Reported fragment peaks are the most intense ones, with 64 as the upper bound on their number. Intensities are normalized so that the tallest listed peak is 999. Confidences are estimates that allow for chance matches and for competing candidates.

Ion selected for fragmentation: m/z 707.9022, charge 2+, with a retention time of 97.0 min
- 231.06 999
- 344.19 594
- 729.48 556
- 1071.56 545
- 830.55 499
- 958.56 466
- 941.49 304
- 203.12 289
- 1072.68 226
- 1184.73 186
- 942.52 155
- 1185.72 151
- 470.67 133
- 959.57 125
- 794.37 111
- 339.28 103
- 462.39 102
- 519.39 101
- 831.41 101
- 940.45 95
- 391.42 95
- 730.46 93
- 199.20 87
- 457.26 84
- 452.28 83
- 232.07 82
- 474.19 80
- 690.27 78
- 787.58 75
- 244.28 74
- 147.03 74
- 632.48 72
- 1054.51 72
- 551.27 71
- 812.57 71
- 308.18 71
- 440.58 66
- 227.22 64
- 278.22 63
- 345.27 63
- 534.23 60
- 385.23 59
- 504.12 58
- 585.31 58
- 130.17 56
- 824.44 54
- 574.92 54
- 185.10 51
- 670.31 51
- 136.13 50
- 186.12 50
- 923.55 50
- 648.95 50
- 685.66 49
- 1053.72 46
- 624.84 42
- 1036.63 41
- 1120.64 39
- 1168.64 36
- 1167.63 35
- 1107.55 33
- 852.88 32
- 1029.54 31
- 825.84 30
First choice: TEILQTPIQLMK [weak] / TEILQTPLQLMK [weak]
These differ only by I and L, which have the same mass.
Precursor neutral mass: 1413.790 Da
Matched peaks for the leading candidate: 130.17 y1-17; 147.03 y1; 203.12 a2; 231.06 b2; 278.22 y2; 344.19 b3; 391.42 y3; 457.26 b4; 519.39 y4; 585.31 b5; 632.48 y5; 729.48 y6; 730.46 y6 M+1; 812.57 y7-18; 830.55 y7; 831.41 y7 M+1; 940.45 y8-18; 941.49 y8-17; 942.52 y8-17 M+1; 958.56 y8; 959.57 y8 M+1; 1053.72 y9-18; 1071.56 y9; 1072.68 y9 M+1; 1120.64 b10-17; 1167.63 y10-17; 1184.73 y10; 1185.72 y10 M+1

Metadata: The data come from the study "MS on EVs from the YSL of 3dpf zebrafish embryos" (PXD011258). The sample was taken from Danio rerio. The study characterises extracellular vesicles (exosomes) in zebrafish using CD63-pHluorin as a marker. EVs from cultured zebrafish fibroblasts were profiled first. Then EVs from dissociated 3 dpf embryos expressing CD63-pHluorin in the yolk syncytial layer were enriched by GFP-trap and compared with a background pull-down from non-expressing control embryos. Recorded for this sample: material: extracellular vesicles. Digest: trypsin. MS/MS on LTQ Orbitrap, fragmentation by HCD. Fragments were measured at unit resolution, so match them within 0.5 m/z.